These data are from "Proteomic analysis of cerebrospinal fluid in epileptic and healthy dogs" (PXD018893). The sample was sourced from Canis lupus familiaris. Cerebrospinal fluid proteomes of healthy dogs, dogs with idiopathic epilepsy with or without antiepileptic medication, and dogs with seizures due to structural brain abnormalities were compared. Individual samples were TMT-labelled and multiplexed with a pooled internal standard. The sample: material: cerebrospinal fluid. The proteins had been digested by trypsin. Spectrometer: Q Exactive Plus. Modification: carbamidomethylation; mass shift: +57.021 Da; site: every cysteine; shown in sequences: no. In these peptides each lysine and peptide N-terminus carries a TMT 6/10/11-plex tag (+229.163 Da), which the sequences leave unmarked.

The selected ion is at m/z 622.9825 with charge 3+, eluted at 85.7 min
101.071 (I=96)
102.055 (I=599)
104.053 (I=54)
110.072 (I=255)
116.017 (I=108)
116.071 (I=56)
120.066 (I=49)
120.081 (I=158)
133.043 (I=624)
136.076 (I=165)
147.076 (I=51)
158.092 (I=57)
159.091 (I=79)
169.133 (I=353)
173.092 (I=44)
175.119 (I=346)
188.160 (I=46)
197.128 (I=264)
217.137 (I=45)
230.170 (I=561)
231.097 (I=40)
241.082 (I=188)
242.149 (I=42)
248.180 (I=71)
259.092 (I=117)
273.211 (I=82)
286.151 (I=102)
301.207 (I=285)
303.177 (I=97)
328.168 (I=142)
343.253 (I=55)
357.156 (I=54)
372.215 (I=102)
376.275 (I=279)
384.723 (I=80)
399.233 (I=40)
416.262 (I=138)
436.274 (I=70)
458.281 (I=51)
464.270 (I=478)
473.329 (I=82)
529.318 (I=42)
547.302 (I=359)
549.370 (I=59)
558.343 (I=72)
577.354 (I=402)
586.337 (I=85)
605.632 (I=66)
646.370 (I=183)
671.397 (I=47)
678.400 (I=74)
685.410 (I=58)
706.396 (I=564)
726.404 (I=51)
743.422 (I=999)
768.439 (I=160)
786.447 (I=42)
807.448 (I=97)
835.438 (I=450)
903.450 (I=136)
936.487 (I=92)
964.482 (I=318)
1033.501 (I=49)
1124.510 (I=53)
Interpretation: AYLEEECPVMLQR (0.99)
Elemental formula: C78[13C]4H132N19[15N]O25S2 | Theoretical neutral mass: 1865.9218 Da | Precursor mass error: +2.0 ppm | Cleavages seen: 12 of 12 | Precursor neutral mass: 1865.926 Da
Marked peaks:
101.071 (I=96) (Imm-Q)
102.055 (I=599) (Imm-E)
104.053 (I=54) (Imm-M)
110.072 (I=255) (?)
116.017 (I=108) (?)
116.071 (I=56) (?)
120.066 (I=49) (?)
120.081 (I=158) (?)
133.043 (I=624) (Imm-C(cam))
136.076 (I=165) (Imm-Y)
147.076 (I=51) (?)
158.092 (I=57) (y1-NH3)
159.091 (I=79) (?)
169.133 (I=353) (int(PV-CO))
173.092 (I=44) (?)
175.119 (I=346) (y1)
188.160 (I=46) (?)
197.128 (I=264) (int(PV))
217.137 (I=45) (?)
230.170 (I=561) (cleaved tag)
231.097 (I=40) (int(EE-CO))
241.082 (I=188) (int(EE-H2O))
242.149 (I=42) (int(LQ))
248.180 (I=71) (?)
259.092 (I=117) (int(EE))
273.211 (I=82) (a1)
286.151 (I=102) (y2-NH3)
301.207 (I=285) (b1)
303.177 (I=97) (y2)
328.168 (I=142) (int(PVM))
343.253 (I=55) (?)
357.156 (I=54) (int(CPV))
372.215 (I=102) (y6^2+)
376.275 (I=279) (?)
384.723 (I=80) (?)
399.233 (I=40) (y3-NH3)
416.262 (I=138) (y3)
436.274 (I=70) (a2)
458.281 (I=51) (?)
464.270 (I=478) (b2)
473.329 (I=82) (?)
529.318 (I=42) (?)
547.302 (I=359) (y4)
549.370 (I=59) (?)
558.343 (I=72) (?)
577.354 (I=402) (b3)
586.337 (I=85) (?)
605.632 (I=66) (?)
646.370 (I=183) (y5)
671.397 (I=47) (?)
678.400 (I=74) (a4)
685.410 (I=58) (?)
706.396 (I=564) (b4)
726.404 (I=51) (?)
743.422 (I=999) (y6)
768.439 (I=160) (?)
786.447 (I=42) (?)
807.448 (I=97) (a5)
835.438 (I=450) (b5)
903.450 (I=136) (y7)
936.487 (I=92) (a6)
964.482 (I=318) (b6)
1033.501 (I=49) (?)
1124.510 (I=53) (b7)